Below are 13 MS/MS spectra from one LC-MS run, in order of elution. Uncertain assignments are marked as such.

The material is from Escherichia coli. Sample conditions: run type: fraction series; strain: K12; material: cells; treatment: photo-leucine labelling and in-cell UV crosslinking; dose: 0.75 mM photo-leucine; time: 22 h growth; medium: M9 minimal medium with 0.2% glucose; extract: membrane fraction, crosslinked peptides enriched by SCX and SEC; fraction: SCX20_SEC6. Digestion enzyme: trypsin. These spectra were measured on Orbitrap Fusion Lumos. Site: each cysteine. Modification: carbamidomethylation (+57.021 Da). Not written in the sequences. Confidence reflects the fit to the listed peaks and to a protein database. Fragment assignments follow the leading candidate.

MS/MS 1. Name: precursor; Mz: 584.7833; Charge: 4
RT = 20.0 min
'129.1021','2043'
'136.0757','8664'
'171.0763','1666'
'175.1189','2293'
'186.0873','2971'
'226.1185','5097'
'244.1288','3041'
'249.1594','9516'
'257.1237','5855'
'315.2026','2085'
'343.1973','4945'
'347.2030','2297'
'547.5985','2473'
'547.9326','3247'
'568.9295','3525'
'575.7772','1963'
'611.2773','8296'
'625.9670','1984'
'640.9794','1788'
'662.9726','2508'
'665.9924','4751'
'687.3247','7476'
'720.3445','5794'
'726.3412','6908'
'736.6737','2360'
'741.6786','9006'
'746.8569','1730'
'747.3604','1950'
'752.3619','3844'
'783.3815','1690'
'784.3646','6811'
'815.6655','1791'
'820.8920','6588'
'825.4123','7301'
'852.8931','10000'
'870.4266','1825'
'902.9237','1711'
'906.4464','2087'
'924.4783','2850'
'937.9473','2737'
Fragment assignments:
175.12 → y1
347.20 → y3
784.36 → y13 2+
852.89 → y14 2+
568.93 → y14 3+
937.95 → y16 2+
687.32 → y18 3+
741.68 → y19 3+
752.36 → y13-CH4SO 2+
820.89 → y14-CH4SO 2+
249.16 → a2
186.09 → int(GQ)
257.12 → int(GQA)
136.08 → imm. Y
Top candidate: IYGQAVHFVNTRDDM(ox)PEATR (highly likely)
Elemental formula: C100H154N30O33S
Intensity explained: 49%
From protein: LPS-assembly protein LptD (lptD, Q8XA13)

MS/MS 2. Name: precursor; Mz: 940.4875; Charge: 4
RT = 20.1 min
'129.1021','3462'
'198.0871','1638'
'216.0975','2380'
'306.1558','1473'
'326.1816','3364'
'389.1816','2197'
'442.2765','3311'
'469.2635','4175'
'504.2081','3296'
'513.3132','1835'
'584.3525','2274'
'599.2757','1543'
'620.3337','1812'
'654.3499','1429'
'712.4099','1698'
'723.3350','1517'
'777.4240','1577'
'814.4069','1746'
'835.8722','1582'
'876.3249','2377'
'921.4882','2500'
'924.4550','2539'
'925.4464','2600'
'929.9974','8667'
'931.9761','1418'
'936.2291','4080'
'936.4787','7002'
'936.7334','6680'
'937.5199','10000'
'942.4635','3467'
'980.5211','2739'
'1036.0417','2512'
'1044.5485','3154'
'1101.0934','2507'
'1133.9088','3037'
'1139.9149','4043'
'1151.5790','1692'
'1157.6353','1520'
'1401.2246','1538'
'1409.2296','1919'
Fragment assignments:
442.28 → y4
513.31 → y5
584.35 → y6
712.41 → y7
937.52 → y9
469.26 → y9 2+
777.42 → y15 2+
930.00 → y18 2+
620.33 → y18 3+
980.52 → y19 2+
1044.55 → y20 2+
1101.09 → y21 2+
1157.64 → y22 2+
1409.23 → y26 2+
216.10 → b2
814.41 → b8
942.46 → b9
723.34 → b13 2+
921.49 → y18-NH3 2+
1036.04 → y20-NH3 2+
198.09 → b2-H2O
326.18 → b3-H2O
924.46 → b9-H2O
936.23 → precursor-NH3 4+
306.16 → int(PAH)
389.18 → int(QPY)
504.21 → int(PYQD)
599.28 → int(PASSQQ)
936.48 → precursor-NH3 4+ isotope
936.73 → precursor-NH3 4+ 2nd isotope
Top candidate: QSKPASSQQPYQDLLQTPAHTTAQSKPQQAAPVAR (highly likely)
Elemental formula: C161H260N50O54
Intensity explained: 80%
From protein: Cell division protein FtsN (ftsN, P29131)

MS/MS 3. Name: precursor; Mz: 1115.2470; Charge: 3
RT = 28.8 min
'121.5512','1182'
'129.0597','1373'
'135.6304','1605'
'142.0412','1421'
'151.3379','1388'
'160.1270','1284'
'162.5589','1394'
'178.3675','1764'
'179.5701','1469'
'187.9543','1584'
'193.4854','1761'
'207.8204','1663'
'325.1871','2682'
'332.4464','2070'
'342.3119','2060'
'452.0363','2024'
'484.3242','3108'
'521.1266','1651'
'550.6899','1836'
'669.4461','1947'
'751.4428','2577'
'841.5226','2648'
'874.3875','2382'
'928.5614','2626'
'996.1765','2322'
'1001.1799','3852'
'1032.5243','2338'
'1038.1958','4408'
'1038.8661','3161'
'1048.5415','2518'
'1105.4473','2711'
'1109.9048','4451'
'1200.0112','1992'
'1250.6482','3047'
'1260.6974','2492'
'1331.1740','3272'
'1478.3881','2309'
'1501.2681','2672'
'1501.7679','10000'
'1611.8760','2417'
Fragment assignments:
484.32 → y4
669.45 → y6
841.52 → y8
928.56 → y9
1331.17 → y24 2+
1501.27 → y27 2+
1001.18 → y27 3+
1250.65 → b11
325.19 → b3-H2O
Top candidate: ITQPDKYSGFLNNYSDLKETTSATGKPVLR (about even)

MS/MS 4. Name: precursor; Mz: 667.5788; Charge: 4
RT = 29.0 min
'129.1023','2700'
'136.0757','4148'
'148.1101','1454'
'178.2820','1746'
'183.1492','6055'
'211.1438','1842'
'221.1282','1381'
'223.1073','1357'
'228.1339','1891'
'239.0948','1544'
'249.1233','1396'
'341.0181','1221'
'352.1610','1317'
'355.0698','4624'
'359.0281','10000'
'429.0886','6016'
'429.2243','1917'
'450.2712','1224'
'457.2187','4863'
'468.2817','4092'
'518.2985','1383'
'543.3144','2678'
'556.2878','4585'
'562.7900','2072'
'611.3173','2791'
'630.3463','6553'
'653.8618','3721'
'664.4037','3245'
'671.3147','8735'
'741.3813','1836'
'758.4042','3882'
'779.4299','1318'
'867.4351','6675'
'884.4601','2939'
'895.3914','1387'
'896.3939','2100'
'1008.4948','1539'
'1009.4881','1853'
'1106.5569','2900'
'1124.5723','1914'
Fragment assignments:
543.31 → y5
630.35 → y6
758.40 → y7
1008.49 → y9
129.10 → y1-H2O
741.38 → y7-NH3
136.08 → imm. Y
Top candidate: EDNKNAENVKEFLQSYQSPEVAK (about even)

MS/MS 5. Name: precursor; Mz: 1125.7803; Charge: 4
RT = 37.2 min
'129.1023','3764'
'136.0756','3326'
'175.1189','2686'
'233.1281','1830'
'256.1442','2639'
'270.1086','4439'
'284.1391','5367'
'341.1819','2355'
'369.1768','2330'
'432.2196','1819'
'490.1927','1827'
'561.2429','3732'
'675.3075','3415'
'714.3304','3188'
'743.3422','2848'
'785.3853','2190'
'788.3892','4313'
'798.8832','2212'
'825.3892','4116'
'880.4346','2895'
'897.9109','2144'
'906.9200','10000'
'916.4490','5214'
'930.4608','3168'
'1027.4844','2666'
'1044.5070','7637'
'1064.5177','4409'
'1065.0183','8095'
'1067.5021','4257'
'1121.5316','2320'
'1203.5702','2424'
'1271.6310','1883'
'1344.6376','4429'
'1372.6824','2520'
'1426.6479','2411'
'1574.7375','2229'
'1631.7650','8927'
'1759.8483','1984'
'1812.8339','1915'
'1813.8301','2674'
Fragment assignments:
175.12 → y1
432.22 → y3
675.31 → y5
788.39 → y6
916.45 → y7
1044.51 → y8
1271.63 → y10
1372.68 → y11
1574.74 → y13
1631.77 → y14
1759.85 → y15
880.43 → y15 2+
1064.52 → y19 2+
1121.53 → y20 2+
1344.64 → y23 2+
490.19 → b4
1067.50 → b9
1426.65 → b12
798.88 → b14 2+
1812.83 → b16
906.92 → b16 2+
1027.48 → y8-NH3
897.91 → b16-H2O 2+
233.13 → a2
256.14 → int(PW-CO)
270.11 → int(PGD)
284.14 → int(PW)
369.18 → int(PGDV)
561.24 → int(PWYN)
136.08 → imm. Y
1065.02 → y19 2+ isotope
1813.83 → b16 isotope
Top candidate: YPNDQVGRHPFDGITDPWYNPGDVKGSDTNIQQLNEQER (almost certain)
Elemental formula: C195H287N57O67
Intensity explained: 83%
From protein: Hydrogenase-1 large chain (hyaB, P0ACD8)

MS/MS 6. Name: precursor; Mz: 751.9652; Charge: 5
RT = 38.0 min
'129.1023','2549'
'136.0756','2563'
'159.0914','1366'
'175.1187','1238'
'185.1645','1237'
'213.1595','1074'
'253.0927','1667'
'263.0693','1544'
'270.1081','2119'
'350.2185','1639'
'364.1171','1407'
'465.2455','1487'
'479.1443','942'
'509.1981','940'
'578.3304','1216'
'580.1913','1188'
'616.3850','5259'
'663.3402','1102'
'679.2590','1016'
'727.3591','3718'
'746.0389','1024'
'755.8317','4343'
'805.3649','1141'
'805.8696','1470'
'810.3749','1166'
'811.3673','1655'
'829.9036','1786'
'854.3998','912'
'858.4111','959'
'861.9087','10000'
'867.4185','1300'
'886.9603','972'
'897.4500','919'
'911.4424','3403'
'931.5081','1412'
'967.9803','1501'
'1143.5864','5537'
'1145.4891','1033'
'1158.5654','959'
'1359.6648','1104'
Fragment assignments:
616.39 → y5
931.51 → y7
1143.59 → y9
1359.66 → y11
811.37 → y13 2+
213.16 → b2
350.22 → b3
465.25 → b4
578.33 → b5
727.36 → b12 2+
861.91 → b15 2+
911.44 → b16 2+
967.98 → b17 2+
129.10 → y1-H2O
185.16 → a2
253.09 → int(HD)
263.07 → int(DM(ox))
270.11 → int(PGD)
364.12 → int(SEM(ox))
479.14 → int(DM(ox)TD)
159.09 → imm. W
Top candidate: VIHDISEM(ox)NRIEPGDVLVTDM(ox)TDPDWEPIMKK (highly likely)
Elemental formula: C162H259N41O55S3
Intensity explained: 67%
From protein: Phosphoenolpyruvate synthase (ppsA, P23538)

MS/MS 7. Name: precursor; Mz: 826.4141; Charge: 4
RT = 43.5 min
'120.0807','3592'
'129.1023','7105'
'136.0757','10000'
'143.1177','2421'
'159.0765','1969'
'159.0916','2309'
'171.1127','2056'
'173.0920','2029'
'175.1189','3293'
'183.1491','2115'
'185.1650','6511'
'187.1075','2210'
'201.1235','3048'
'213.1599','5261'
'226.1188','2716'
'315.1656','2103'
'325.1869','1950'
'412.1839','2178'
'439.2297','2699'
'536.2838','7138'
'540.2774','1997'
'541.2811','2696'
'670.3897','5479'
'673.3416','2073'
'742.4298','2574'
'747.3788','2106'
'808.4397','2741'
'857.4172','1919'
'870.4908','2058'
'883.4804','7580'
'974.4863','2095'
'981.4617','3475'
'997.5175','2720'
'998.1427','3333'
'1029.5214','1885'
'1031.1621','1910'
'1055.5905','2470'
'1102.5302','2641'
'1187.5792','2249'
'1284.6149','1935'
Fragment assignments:
175.12 → y1
439.23 → y3
536.28 → y4
673.34 → y5
883.48 → y7
997.52 → y8
981.46 → y16 2+
1102.53 → y18 2+
1187.58 → y20 2+
1284.61 → y22 2+
213.16 → b2
185.17 → a2
143.12 → int(LG-CO)
159.08 → int(GT)
171.11 → int(LG)
325.19 → int(NPL)
136.08 → imm. Y
Top candidate: VLVM(ox)YLGHAVELGTYDEVYHNPLHPYTR (highly likely)
Elemental formula: C152H224N38O43S
Intensity explained: 51%
From protein: Oligopeptide transport ATP-binding protein OppF (oppF, P77737)

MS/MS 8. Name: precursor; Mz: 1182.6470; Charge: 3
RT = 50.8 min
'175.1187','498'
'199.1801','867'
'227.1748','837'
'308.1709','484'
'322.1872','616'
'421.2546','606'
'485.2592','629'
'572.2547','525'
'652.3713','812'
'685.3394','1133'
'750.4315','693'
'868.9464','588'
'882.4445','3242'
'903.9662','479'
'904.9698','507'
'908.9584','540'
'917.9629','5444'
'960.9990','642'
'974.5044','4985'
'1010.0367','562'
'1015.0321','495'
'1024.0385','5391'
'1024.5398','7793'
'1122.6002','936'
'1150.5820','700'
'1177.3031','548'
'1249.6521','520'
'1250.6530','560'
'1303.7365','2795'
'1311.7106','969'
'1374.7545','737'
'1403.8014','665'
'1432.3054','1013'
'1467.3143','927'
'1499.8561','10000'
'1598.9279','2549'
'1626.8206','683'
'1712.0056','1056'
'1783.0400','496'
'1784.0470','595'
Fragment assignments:
175.12 → y1
1303.74 → y11
652.37 → y11 2+
1499.86 → y13
750.43 → y13 2+
1598.93 → y14
1712.01 → y15
1783.04 → y16
1374.75 → y24 2+
227.17 → b2
485.26 → b4
685.34 → b6
1626.82 → b14
882.44 → b15 2+
917.96 → b16 2+
974.50 → b17 2+
1024.04 → b18 2+
908.96 → b16-H2O 2+
1015.03 → b18-H2O 2+
199.18 → a2
308.17 → int(VHA)
322.19 → int(HAI)
421.25 → int(VHAI)
1024.54 → b18 2+ isotope
1784.05 → y16 isotope
Top candidate: LIEEEALKENTQEVHAIVPVPIASYLLNEKR (highly likely)
Elemental formula: C159H261N41O50
Intensity explained: 84%
From protein: Ribonuclease E (rne, P21513)

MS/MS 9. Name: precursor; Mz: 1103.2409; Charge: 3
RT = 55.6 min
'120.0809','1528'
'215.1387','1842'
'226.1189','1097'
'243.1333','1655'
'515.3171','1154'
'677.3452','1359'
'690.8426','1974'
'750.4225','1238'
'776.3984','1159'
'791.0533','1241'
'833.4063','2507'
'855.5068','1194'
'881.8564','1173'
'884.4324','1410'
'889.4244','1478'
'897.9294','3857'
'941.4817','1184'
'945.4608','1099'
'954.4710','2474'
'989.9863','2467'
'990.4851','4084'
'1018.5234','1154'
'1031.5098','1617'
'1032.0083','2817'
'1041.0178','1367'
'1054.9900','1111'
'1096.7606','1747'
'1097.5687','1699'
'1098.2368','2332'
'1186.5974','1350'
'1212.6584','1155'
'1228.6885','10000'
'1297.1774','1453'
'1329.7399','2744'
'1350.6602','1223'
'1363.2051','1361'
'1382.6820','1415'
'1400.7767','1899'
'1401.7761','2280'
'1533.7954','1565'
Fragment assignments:
1228.69 → y11
1329.74 → y12
1400.78 → y13
243.13 → b2
1186.60 → b10
690.84 → b12 2+
833.41 → b15 2+
897.93 → b16 2+
954.47 → b17 2+
989.99 → b18 2+
889.42 → b16-NH3 2+
945.46 → b17-H2O 2+
1031.51 → b19-H2O 2+
1032.01 → b19-NH3 2+
215.14 → a2
1097.57 → precursor-NH3 3+
990.49 → b18 2+ isotope
1401.78 → y13 isotope
Top candidate: ELLTQMGHLYGHVADELATPSSAILDIERK (highly likely)
Elemental formula: C145H235N39O47S
Intensity explained: 62%
From protein: Aspartate-semialdehyde dehydrogenase (asd, P0A9R0)

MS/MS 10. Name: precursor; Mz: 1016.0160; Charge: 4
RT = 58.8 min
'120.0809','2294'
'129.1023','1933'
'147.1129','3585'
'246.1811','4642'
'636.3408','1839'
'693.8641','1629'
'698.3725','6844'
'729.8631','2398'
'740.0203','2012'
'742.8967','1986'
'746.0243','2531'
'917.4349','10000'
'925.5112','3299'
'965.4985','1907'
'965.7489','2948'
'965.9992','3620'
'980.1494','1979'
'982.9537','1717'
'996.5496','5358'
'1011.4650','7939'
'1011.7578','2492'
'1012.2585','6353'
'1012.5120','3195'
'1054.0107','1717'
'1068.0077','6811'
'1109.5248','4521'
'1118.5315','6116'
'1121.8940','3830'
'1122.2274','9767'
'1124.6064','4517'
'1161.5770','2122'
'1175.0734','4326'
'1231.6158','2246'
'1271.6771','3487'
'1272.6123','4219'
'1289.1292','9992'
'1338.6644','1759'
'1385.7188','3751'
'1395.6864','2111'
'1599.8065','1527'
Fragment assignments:
147.11 → y1
246.18 → y2
698.37 → y6
925.51 → y8
996.55 → y9
1124.61 → y10
1271.68 → y11
636.34 → y11 2+
1385.72 → y12
742.90 → y13 2+
1599.81 → y14
965.50 → y33 4+
729.86 → b12 2+
917.43 → b15 2+
982.95 → b16 2+
1011.47 → b17 2+
1068.01 → b18 2+
1118.53 → b19 2+
746.02 → b19 3+
1175.07 → b20 2+
1231.62 → b21 2+
1289.13 → b22 2+
1338.66 → b23 2+
1395.69 → b24 2+
1121.89 → b29 3+
1272.61 → b33 3+
129.10 → y1-H2O
1109.52 → b19-H2O 2+
1011.76 → precursor-NH3 4+
120.08 → imm. F
965.75 → y33 4+ isotope
966.00 → y33 4+ 2nd isotope
1122.23 → b29 3+ isotope
Top candidate: SDTQRELEETIRPYDMGITLLDVNFQAARPPEEVK (almost certain)
Elemental formula: C176H282N48O60S
Intensity explained: 88%
From protein: Protein HflK (hflK, P0ABC8)

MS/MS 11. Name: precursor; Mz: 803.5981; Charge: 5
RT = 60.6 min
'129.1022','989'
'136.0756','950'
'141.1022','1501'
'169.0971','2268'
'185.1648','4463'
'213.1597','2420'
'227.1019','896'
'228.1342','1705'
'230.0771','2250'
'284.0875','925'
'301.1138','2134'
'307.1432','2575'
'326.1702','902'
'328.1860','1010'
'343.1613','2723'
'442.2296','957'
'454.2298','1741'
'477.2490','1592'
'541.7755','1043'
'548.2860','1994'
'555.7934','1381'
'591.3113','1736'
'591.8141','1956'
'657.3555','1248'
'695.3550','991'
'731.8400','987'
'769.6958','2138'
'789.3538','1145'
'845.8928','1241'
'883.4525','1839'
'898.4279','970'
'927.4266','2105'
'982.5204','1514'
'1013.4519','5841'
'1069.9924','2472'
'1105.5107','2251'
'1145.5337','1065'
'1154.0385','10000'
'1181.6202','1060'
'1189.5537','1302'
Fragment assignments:
307.14 → y2
477.25 → y4
548.29 → y5
695.36 → y6
731.84 → y12 2+
789.35 → y13 2+
845.89 → y14 2+
927.43 → y15 2+
1013.45 → y17 2+
1069.99 → y18 2+
1105.51 → y19 2+
1154.04 → y20 2+
769.70 → y20 3+
1189.55 → y21 2+
213.16 → b2
328.19 → b3
657.36 → b6
883.45 → b8
442.23 → b8 2+
982.52 → b9
555.79 → b10 2+
1181.62 → b11
591.31 → b11 2+
129.10 → y1-H2O
1145.53 → y20-NH3 2+
185.16 → a2
141.10 → int(AP-CO)
169.10 → int(AP)
227.10 → int(PE)
228.13 → int(VQ)
230.08 → int(ND)
301.11 → int(NDA)
326.17 → int(PEV)
343.16 → int(LND)
454.23 → int(PEVQ)
136.08 → imm. Y
591.81 → b11 2+ isotope
Top candidate: VLDSKNPEVQALLNDAPALGDYLDEESREHFAGLCK (almost certain)
Elemental formula: C174H273N47O60S
Intensity explained: 96%
From protein: Histidine--tRNA ligase (hisS, P60908)

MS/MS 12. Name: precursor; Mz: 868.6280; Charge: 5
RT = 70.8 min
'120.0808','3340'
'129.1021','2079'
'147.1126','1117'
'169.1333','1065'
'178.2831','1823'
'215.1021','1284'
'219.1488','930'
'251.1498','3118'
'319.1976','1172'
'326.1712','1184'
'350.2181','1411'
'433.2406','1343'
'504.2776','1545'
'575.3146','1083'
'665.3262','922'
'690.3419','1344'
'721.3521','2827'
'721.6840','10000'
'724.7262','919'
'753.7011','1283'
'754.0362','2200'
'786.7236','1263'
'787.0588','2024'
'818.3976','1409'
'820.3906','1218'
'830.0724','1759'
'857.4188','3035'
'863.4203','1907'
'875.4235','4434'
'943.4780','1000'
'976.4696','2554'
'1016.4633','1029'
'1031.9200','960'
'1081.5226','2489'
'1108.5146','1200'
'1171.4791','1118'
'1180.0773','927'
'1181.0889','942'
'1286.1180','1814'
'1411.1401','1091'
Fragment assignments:
147.11 → y1
319.20 → y3
433.24 → y4
504.28 → y5
575.31 → y6
690.34 → y7
818.40 → y8
875.42 → y9
976.47 → y10
251.15 → b2
350.22 → b3
665.33 → b6
1171.48 → b10
820.39 → b14 2+
1081.52 → b19 2+
721.35 → b19 3+
753.70 → b20 3+
786.72 → b21 3+
863.42 → b23 3+
129.10 → y1-H2O
857.42 → y9-H2O
1286.12 → b23-NH3 2+
215.10 → int(VD)
326.17 → int(PVE)
120.08 → imm. F
754.04 → b20 3+ isotope
787.06 → b21 3+ isotope
Top candidate: LHVDEAMMDEIKQVHASINPVETLFVVDAMTGQDAANTAK (highly likely)
Elemental formula: C186H300N50O63S3
Intensity explained: 68%
From protein: Signal recognition particle protein (ffh, P0AGD9)

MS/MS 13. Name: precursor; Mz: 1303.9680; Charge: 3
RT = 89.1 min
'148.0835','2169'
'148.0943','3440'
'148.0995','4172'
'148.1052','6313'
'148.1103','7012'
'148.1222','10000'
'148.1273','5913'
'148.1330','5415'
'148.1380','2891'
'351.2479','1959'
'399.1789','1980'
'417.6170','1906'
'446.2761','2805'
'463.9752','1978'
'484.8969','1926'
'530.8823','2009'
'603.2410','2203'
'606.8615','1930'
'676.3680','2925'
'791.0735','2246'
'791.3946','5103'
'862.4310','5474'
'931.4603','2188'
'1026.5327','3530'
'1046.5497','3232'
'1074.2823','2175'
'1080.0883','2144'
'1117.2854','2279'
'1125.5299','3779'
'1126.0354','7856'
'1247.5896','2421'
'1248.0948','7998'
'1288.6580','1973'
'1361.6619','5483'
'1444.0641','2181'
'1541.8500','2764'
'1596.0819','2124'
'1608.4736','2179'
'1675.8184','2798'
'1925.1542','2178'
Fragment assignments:
446.28 → y3
676.37 → y5
791.39 → y6
862.43 → y7
1046.55 → y9
1361.66 → y12
1675.82 → y15
1125.53 → y20 2+
1247.59 → y22 2+
931.46 → b9
1288.66 → b12
1026.53 → b10-H2O
1126.04 → y20 2+ isotope
Top candidate: VLCGITADTIMLQPFPQYDASQVDEAALADTEWLK (highly likely)
Elemental formula: C174H269N41O57S2
Intensity explained: 35%
From protein: Valine--tRNA ligase (valS, Q8XCB3)